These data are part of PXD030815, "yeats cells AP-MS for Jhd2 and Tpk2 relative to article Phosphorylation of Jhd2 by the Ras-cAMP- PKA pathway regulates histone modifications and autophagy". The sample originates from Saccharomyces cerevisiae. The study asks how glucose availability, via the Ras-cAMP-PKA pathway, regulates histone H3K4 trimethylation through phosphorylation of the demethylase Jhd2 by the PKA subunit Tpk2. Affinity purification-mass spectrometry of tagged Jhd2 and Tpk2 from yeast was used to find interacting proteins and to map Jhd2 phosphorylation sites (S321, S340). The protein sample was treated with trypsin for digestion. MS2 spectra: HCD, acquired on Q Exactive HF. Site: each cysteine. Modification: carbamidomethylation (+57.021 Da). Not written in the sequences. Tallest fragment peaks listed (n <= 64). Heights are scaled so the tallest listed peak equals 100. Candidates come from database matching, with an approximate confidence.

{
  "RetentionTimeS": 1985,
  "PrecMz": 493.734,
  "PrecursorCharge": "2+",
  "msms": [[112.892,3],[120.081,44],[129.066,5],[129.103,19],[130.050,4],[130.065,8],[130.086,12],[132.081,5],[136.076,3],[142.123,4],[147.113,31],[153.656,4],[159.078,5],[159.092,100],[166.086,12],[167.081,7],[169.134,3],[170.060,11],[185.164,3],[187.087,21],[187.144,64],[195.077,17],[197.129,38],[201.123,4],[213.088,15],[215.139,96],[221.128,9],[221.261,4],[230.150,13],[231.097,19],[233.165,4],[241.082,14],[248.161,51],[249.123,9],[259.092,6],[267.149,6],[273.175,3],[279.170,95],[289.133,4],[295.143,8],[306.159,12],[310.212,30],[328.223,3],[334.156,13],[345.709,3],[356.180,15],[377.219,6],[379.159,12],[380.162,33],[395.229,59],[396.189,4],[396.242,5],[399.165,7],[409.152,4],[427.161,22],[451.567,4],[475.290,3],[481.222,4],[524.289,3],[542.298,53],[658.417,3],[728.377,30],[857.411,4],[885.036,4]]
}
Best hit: EEWFFTK
How sure: high
PTMs: none
Formula: C49H63N9O13
Matched intensity: 50%
Cleavages seen: 5 of 6
Observed mass: 985.453 Da
Termini: one end was not made by the enzyme
Peak labels: 120.08 immonium F; 129.10 y1-H2O; 130.09 y1-NH3; 147.11 y1; 159.09 immonium W; 221.13 int(FT-CO); 230.15 y2-H2O; 231.10 a2; 241.08 b2-H2O; 248.16 y2; 249.12 int(FT); 259.09 b2; 267.15 int(FF-CO); 295.14 int(FF); 306.16 int(WF-CO); 334.16 int(WF); 356.18 y5-NH3(2+); 377.22 y3-H2O; 395.23 y3; 396.19 int(FFT); 427.16 b3-H2O; 481.22 int(WFF); 524.29 y4-H2O; 542.30 y4; 728.38 y5